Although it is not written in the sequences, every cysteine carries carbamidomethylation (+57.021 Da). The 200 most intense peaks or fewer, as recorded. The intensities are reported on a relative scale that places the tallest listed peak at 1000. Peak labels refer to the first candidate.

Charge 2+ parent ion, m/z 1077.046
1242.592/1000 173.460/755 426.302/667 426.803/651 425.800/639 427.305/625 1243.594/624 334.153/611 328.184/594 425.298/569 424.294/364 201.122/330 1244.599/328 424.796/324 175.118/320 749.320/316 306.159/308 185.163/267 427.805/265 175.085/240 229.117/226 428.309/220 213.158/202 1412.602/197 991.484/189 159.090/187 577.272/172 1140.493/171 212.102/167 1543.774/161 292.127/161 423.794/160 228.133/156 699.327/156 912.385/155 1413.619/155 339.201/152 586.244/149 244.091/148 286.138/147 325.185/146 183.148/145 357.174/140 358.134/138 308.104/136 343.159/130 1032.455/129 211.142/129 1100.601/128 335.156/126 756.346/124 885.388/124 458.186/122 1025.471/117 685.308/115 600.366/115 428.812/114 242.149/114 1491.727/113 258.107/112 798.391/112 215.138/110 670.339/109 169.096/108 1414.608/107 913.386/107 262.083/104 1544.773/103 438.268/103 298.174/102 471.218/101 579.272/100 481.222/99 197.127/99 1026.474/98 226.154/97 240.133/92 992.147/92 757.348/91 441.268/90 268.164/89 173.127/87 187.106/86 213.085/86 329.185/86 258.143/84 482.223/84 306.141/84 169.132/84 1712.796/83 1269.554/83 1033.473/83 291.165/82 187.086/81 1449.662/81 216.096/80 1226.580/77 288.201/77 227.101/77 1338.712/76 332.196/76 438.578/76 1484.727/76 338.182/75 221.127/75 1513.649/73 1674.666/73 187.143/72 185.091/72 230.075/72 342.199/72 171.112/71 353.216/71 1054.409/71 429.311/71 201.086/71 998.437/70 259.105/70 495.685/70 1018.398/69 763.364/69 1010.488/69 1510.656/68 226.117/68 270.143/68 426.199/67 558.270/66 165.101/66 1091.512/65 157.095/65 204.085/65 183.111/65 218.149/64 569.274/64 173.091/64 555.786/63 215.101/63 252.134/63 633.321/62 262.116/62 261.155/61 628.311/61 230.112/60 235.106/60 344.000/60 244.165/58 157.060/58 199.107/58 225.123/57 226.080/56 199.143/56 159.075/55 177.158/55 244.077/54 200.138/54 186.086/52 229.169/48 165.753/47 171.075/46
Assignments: 185.163 a2 | 213.158 b2 | 291.165 y3 | 328.184 b3 | 329.185 b3 13C | 441.268 b4 | 670.339 b6 | 756.346 y7 | 757.348 y7 13C | 798.391 b7 | 885.388 y8 | 1032.455 y9 | 1242.592 y11 | 1243.594 y11 13C | 1244.599 y11 13C2 | 1712.796 y15
Suggested sequence: VIDINDQIPIFETSNYGSK
Chance of being right: 0.99
Chemical formula: C96H149N23O33 | Monoisotopic mass: 2152.0688 Da | Matched intensity: 17% | Bonds covered: 10 of 18 | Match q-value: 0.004 | Peptide ends: one end was not made by the enzyme | Residues the ladder does not order: V1-I2, N5-D6, P9-I10, T13-Y16, G17-K19

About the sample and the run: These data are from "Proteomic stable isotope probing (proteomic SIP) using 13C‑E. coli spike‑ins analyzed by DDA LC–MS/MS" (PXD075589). Conditions of this sample: organism: mouse gut microbiome with Escherichia coli spike-in; material: feces peptides spiked with E. coli peptides; treatment: 13C-labeled E. coli peptide spike-in; dose: 50 atom% 13C. Enzymatic digestion was performed using trypsin. Instrument: Orbitrap Fusion (fragmentation by HCD).